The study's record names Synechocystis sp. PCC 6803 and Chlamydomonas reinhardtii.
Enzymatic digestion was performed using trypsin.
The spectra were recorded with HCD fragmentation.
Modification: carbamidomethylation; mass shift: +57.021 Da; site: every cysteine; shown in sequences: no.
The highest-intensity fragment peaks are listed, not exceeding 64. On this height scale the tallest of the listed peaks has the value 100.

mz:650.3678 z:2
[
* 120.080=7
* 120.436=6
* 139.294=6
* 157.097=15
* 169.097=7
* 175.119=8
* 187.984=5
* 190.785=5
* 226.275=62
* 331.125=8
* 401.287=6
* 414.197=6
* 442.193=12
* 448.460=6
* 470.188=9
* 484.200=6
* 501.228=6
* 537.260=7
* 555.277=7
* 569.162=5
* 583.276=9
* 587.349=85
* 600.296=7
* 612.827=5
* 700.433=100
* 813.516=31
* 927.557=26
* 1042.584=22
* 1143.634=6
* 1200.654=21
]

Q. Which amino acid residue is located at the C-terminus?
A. Residue: arginine (R).

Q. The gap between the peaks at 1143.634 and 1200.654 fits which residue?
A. The residue mass of glycine (G) is 57.021, which matches the gap of 57.020.

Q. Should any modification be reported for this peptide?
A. Nope.

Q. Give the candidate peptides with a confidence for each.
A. {"VGTDNLIGEIIR": "very strong"}

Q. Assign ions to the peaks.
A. 700.433 y6+, 587.349 y5+, 813.516 y7+, 927.557 y8+, 1042.584 y9+, 1200.654 y11+, 157.097 b2+, 470.188 b5-NH3+, 583.276 b6-NH3+, 331.125 int TDN, 175.119 y1+, 600.296 b6+, 1143.634 y10+, 401.287 y3+

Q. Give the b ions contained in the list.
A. b2 and b6.

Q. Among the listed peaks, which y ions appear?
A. y1, y3, y5, y6, y7, y8, y9, y10 and y11.